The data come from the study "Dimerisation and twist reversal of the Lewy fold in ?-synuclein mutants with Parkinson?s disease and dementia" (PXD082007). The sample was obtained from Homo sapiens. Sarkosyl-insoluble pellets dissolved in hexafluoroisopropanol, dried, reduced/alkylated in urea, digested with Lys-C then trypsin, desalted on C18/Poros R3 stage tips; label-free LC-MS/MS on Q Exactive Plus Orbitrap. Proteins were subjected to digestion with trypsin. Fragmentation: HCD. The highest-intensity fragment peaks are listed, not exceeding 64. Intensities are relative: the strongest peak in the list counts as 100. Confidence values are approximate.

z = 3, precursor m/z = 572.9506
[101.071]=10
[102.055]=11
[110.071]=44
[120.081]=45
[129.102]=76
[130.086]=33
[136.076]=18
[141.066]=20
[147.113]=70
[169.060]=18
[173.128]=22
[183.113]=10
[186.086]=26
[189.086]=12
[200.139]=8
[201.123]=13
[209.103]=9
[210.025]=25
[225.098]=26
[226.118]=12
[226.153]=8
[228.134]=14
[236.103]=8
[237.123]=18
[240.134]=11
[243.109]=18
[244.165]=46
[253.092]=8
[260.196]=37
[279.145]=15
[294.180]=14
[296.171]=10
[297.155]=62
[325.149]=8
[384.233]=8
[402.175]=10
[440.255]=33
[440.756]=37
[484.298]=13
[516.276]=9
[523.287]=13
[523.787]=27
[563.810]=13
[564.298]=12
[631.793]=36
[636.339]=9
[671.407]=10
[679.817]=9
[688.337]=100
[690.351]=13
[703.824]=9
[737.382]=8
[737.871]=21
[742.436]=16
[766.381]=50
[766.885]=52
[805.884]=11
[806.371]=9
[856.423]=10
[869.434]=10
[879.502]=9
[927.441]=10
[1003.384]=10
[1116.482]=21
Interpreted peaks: 147.113 -> y1+, 260.196 -> y2+, 631.793 -> y10++, 688.337 -> y11++, 737.871 -> y12++, 766.381 -> y13++, 186.086 -> b2+, 243.109 -> b3+, 129.102 -> y1-H2O+, 130.086 -> y1-NH3+, 169.060 -> b2-NH3+, 225.098 -> b3-H2O+, 325.149 -> b4-NH3+, 102.055 -> imm E, 766.885 -> y13++ iso1
Shortlist:
1) ANGVLNTEDREEEIK, 90%
Elemental formula: C70H117N21O29; Theoretical neutral mass: 1715.8326 Da; Explained intensity: 42%; Bonds covered: 6 of 14; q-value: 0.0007; Protein: ERC protein 2 (ERC2, O15083); Species: Homo sapiens; Observed mass: 1715.830 Da; Residues the ladder does not order: A1-N2, N6-E13